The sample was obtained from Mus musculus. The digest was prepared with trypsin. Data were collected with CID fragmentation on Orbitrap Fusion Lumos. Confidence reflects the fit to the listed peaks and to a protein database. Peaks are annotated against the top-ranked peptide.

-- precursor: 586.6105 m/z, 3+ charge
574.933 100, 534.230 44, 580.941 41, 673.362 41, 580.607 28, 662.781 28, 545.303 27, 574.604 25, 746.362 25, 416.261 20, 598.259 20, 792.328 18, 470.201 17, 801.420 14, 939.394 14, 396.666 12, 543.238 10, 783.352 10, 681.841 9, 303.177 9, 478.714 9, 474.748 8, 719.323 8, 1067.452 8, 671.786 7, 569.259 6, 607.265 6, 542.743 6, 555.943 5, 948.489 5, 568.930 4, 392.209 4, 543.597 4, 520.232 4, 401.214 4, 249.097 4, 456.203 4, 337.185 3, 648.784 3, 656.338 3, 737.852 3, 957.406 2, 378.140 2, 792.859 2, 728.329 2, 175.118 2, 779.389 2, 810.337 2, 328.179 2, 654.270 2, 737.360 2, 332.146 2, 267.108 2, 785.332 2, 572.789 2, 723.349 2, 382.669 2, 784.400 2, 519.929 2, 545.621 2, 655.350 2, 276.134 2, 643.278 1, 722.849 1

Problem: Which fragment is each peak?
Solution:
175.12 → y1
249.10 → b2-H2O
267.11 → b2
276.13 → FQ internal
303.18 → y2
328.18 → y5-H2O++
332.15 → b5-H2O++
337.19 → y5++
378.14 → b3-H2O
392.21 → y6-H2O++
396.67 → b6-H2O++
401.21 → y6++
416.26 → y3
470.20 → b7-H2O++
474.75 → y7++
534.23 → b8-H2O++
543.24 → b8++
543.60 → y12+++
545.30 → y4
580.61 → p-H2O+++
580.94 → p-NH3+++
598.26 → b9-H2O++
607.27 → b9++
655.35 → y5-H2O
656.34 → y5-NH3
662.78 → b10-H2O++
671.79 → b10++
673.36 → y5
681.84 → y10++
719.32 → b11-H2O++
728.33 → b11++
737.36 → y11-H2O++
737.85 → y11-NH3++
746.36 → y11++
783.35 → b12-H2O++
784.40 → y6-NH3
792.33 → b6-H2O
801.42 → y6
810.34 → b6
939.39 → b7-H2O
948.49 → y7
957.41 → b7
1067.45 → b8-H2O

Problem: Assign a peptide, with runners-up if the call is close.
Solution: {"EHEREEFQQEIQR": "99%"}